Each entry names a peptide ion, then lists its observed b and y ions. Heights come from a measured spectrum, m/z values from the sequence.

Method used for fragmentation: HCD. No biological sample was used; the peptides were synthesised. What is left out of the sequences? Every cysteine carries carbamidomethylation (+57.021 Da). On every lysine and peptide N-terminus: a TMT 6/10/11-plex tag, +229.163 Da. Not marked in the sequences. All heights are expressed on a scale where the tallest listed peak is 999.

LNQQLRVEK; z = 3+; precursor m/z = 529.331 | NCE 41
253.163 160 y2²⁺
343.254 619 b1
376.276 949 y1
380.748 70 y4²⁺
437.290 80 y5²⁺
457.297 679 b2
491.803 340 b6²⁺
501.319 90 y6²⁺
505.318 999 y2
541.338 40 b7²⁺
565.348 110 y7²⁺
585.356 729 b3
604.387 989 y3
605.859 220 b8²⁺
622.370 460 y8²⁺
713.414 679 b4
826.498 210 b5
1001.630 40 y6
1243.732 50 y8

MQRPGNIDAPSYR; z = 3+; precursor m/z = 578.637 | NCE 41
175.119 599 y1
261.637 50 y4²⁺
323.189 80 b3²⁺
338.182 70 y2
361.211 200 b1
400.226 20 b5²⁺
425.214 60 y3
457.247 120 b6²⁺
489.269 170 b2
513.789 50 b7²⁺
522.267 280 y4
545.270 20 y10²⁺
571.303 999 b8²⁺
593.304 979 y5
606.821 270 b9²⁺
623.320 20 y11²⁺
645.370 20 b3
655.348 80 b10²⁺
698.864 120 b11²⁺
708.331 240 y6
821.415 50 y7
913.488 40 b6
935.458 30 y8
992.480 60 y9
1089.532 210 y10
1141.599 60 b8
1212.636 40 b9

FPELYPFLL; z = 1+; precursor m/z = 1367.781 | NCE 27
377.239 210 b1
474.291 30 b2
489.307 130 y4
603.334 170 b3
652.370 50 y5
716.418 430 b4
879.481 999 b5
991.550 100 y8
1123.603 120 b7
1236.687 290 b8

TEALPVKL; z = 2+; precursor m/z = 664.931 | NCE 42
331.218 230 b1
460.260 659 b2
489.360 340 y2
531.298 999 b3
588.428 60 y3
599.384 80 b7²⁺
644.382 659 b4
685.481 849 y4
741.434 60 b5
798.565 90 y5
840.503 70 b6
869.602 60 y6
998.645 30 y7

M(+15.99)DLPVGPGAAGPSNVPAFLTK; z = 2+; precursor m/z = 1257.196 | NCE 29
376.276 280 y1
377.206 80 b1
477.323 280 y2
492.233 480 b2
590.407 160 y3
605.317 599 b3
702.369 80 b4
801.438 360 b5
858.459 200 b6
905.566 999 y6
955.041 120 y18²⁺
1004.634 80 y7
1083.571 120 b9
1118.677 80 y8
1154.608 120 b10
1211.629 80 b11
1302.762 160 y10
1359.783 240 y11
1430.820 120 y12
1608.825 80 b15
1655.932 120 y15
1712.953 160 y16

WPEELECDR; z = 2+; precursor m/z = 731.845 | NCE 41
175.119 999 y1
290.146 100 y2
416.250 619 b1
450.177 330 y3
513.302 10 b2
579.219 80 y4
642.345 160 b3
692.303 260 y5
771.387 350 b4
821.346 190 y6
884.472 80 b5
950.388 90 y7
1013.514 40 b6
1047.441 549 y8

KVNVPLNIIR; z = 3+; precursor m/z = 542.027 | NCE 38
175.119 539 y1
288.203 50 y2
294.218 190 b1²⁺
343.752 150 b2²⁺
363.237 60 y6²⁺
400.773 999 b3²⁺
450.308 659 b4²⁺
498.834 60 b5²⁺
515.330 100 y4
555.376 350 b6²⁺
587.428 50 b1
612.397 859 b7²⁺
628.414 90 y5
668.939 170 b8²⁺
686.497 20 b2
725.467 739 y6
800.539 80 b3
824.535 70 y7
899.608 70 b4
938.578 100 y8
1037.647 90 y9
1223.788 20 b7

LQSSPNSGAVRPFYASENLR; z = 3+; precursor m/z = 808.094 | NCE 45
175.119 999 y1
288.203 180 y2
343.254 619 b1
402.246 300 y3
471.313 509 b2
531.289 40 y4
558.345 400 b3
645.377 719 b4
663.870 70 b11²⁺
689.358 170 y6
785.931 50 b13²⁺
852.421 230 y7
856.473 120 b6
867.462 40 b14²⁺
889.453 100 y16²⁺
943.505 50 b7
946.497 30 b16²⁺
976.485 40 y18²⁺
999.489 140 y8
1000.526 210 b8
1011.018 30 b17²⁺
1040.514 50 y19²⁺
1071.563 130 b9
1096.542 799 y9
1124.582 40 b19²⁺
1170.632 40 b10

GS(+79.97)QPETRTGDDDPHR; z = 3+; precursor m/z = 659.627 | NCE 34
175.119 150 y1
409.231 999 y3
454.190 30 b2
524.258 60 y4
533.250 20 b7²⁺
582.249 10 b3
585.268 160 y10²⁺
639.284 40 y5
669.798 70 b10²⁺
698.316 60 y12²⁺
727.312 120 b11²⁺
762.345 50 y13²⁺
784.825 579 b12²⁺
808.344 40 b5
901.881 10 b14²⁺
912.381 10 y8

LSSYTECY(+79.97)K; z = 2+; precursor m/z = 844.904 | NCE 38
343.254 749 b1
376.276 999 y1
430.286 340 b2
517.318 310 b3
619.305 170 y2
680.382 240 b4
779.336 200 y3
781.429 200 b5
910.472 230 b6
1009.426 150 y5
1070.503 80 b7
1172.490 90 y6
1346.554 160 y8

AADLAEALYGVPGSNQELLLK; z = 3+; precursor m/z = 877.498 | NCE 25
376.276 108 y1
489.360 81 y2
602.444 54 y3
664.393 918 y10²⁺
671.393 27 b5
713.927 27 y11²⁺
715.528 54 y4
800.435 54 b6
823.969 54 y13²⁺
844.570 27 y5
871.472 297 b7
984.556 243 b8
1086.672 27 y7
1147.620 81 b9
1204.641 189 b10
1230.725 27 y9
1303.710 405 b11
1327.778 999 y10
1483.868 54 y12

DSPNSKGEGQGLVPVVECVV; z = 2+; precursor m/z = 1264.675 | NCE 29
345.197 150 b1
377.185 30 y3
432.229 40 b2
506.228 10 y4
605.296 20 y5
643.325 20 b4
729.883 30 b10²⁺
758.394 20 b11²⁺
801.417 450 y7
814.936 220 b12²⁺
864.470 999 b13²⁺
900.486 40 y8
912.996 60 b14²⁺
962.531 440 b15²⁺
1012.065 350 b16²⁺
1070.591 10 y10
1076.586 250 b17²⁺
1087.615 30 b6
1144.636 20 b7
1156.601 270 b18²⁺
1206.136 310 b19²⁺
1273.679 60 b8
1458.759 40 b10
1628.864 60 b12
1727.933 260 b13